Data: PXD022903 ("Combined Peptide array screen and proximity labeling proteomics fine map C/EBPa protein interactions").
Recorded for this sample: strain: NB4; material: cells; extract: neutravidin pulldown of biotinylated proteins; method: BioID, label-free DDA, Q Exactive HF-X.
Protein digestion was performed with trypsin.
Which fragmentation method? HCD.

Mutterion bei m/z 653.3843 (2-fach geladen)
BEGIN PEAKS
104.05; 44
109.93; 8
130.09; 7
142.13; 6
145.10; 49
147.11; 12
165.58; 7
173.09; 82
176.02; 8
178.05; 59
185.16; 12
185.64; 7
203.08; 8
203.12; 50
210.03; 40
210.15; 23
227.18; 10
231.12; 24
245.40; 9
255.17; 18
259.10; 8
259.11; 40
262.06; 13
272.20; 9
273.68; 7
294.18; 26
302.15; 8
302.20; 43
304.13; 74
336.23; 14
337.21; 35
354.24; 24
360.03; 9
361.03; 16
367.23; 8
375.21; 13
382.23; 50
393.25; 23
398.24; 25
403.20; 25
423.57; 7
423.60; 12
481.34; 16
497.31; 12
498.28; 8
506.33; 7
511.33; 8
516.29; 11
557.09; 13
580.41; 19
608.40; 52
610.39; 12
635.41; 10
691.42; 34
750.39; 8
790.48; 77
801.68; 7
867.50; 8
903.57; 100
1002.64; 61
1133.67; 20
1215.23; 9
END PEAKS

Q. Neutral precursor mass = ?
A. It is 1304.754 Da, since (m/z − 1.00728) × 2 gives that value.

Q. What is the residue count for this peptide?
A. Residue count: 12.

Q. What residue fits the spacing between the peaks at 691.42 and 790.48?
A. A gap of 99.06 fits valine (V), residue mass 99.07.

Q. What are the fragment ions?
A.
147.11  y1
294.18  y2
393.25  y3
506.33  y4
691.42  y6
790.48  y7
903.57  y8
1002.64  y9
1133.67  y10
173.09  b2
304.13  b3
403.20  b4
516.29  b5
130.09  y1-NH3
498.28  b5-H2O
145.10  a2
375.21  a4
203.08  internal AM
203.12  internal MV-CO
231.12  internal MV
302.15  internal AMV
398.24  internal LVNA
104.05  imm(M)

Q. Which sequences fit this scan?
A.
#1 TAMVLVNAIVFK - 0.99

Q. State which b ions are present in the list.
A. b2, b3, b4 and b5.

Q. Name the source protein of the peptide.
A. Ovalbumin (SERPINB14, P01012, Gallus gallus), residues 171 to 182.